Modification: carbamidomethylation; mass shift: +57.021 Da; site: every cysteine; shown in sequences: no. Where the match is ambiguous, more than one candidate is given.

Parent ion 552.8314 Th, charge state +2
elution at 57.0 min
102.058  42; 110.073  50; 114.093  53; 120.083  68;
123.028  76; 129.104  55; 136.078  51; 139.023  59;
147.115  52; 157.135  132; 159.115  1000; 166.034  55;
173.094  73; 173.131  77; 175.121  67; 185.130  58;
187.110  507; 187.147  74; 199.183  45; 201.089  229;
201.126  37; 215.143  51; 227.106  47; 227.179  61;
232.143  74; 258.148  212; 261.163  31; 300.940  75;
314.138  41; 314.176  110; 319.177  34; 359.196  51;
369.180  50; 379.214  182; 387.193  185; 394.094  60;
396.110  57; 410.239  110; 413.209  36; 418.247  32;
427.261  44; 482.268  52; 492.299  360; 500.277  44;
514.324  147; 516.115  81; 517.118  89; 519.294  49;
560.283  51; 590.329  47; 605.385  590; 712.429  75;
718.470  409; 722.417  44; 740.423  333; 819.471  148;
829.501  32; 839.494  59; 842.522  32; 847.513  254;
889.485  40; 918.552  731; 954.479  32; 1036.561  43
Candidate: SVAEIIIFGR
ID confidence: 99%
Modified residues: none | Formula: C51H85N13O14 | Theoretical neutral mass: 1103.6339 Da | Error: +13.0 ppm | Bond coverage: 8 of 9 | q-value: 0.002 | Peptide ends: one end was not made by the enzyme | Residues whose order the peaks leave open: S1-V2
Marked peaks:
102.058  42 (Imm-E); 110.073  50 (?); 114.093  53 (?); 120.083  68 (Imm-F);
123.028  76 (?); 129.104  55 (?); 136.078  51 (?); 139.023  59 (?);
147.115  52 (?); 157.135  132 (?); 159.115  1000 (a2); 166.034  55 (?);
173.094  73 (internal-AE-CO); 173.131  77 (?); 175.121  67 (y1); 185.130  58 (?);
187.110  507 (b2); 187.147  74 (?); 199.183  45 (internal-II-CO); 201.089  229 (internal-AE);
201.126  37 (?); 215.143  51 (?); 227.106  47 (?); 227.179  61 (internal-II);
232.143  74 (y2); 258.148  212 (b3); 261.163  31 (internal-IF); 300.940  75 (?);
314.138  41 (?); 314.176  110 (internal-AEI); 319.177  34 (?); 359.196  51 (a4);
369.180  50 (b4-H2O); 379.214  182 (y3); 387.193  185 (b4); 394.094  60 (?);
396.110  57 (?); 410.239  110 (?); 413.209  36 (?); 418.247  32 (?);
427.261  44 (internal-AEII); 482.268  52 (b5-H2O); 492.299  360 (y4); 500.277  44 (b5);
514.324  147 (?); 516.115  81 (?); 517.118  89 (?); 519.294  49 (?);
560.283  51 (?); 590.329  47 (?); 605.385  590 (y5); 712.429  75 (?);
718.470  409 (y6); 722.417  44 (?); 740.423  333 (?); 819.471  148 (?);
829.501  32 (y7-H2O); 839.494  59 (?); 842.522  32 (?); 847.513  254 (y7);
889.485  40 (?); 918.552  731 (y8); 954.479  32 (?); 1036.561  43 (?)

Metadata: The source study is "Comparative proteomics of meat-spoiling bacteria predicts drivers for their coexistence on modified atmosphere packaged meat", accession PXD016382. Sample conditions: material: bacterial cells; medium: meat simulation medium; time: exponential growth phase. Proteins were proteolysed with trypsin. MS/MS on Q Exactive HF-X, fragmentation by HCD.